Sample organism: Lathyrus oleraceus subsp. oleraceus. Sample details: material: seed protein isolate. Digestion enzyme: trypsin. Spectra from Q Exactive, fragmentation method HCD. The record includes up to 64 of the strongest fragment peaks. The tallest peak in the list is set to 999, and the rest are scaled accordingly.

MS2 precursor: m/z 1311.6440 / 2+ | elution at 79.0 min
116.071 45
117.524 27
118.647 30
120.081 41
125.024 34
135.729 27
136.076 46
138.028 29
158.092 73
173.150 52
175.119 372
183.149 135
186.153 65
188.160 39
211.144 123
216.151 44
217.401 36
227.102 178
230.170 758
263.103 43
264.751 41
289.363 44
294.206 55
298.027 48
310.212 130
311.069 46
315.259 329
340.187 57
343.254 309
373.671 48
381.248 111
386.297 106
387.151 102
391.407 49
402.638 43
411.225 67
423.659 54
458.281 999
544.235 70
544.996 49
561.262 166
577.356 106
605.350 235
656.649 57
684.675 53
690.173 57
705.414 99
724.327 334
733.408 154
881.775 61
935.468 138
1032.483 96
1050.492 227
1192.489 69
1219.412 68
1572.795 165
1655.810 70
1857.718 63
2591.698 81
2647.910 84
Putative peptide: [TMT6plex]-LDFQSDDPELPLVAEYPSSDR
Est. probability: 90%
Mods: a TMT 6/10/11-plex tag on the N-terminus
Mass error: +1.3 ppm
Share of listed intensity explained: 76%
Peak identities:
- 120.081: imm(F)
- 136.076: imm(Y)
- 158.092: y1-17
- 175.119: y1
- 183.149: LP-28 internal
- 211.144: LP internal
- 227.102: PE internal
- 230.170: tag ion
- 263.103: DF internal
- 310.212: PLV internal
- 315.259: a1
- 340.187: PEL internal
- 343.254: b1
- 381.248: PLVA internal
- 387.151: PSSD internal
- 458.281: b2
- 544.235: y5-17
- 561.262: y5
- 577.356: a3
- 605.350: b3
- 705.414: a4
- 724.327: y6
- 733.408: b4
- 935.468: b6
- 1032.483: b7-18
- 1050.492: b7
- 1572.795: y14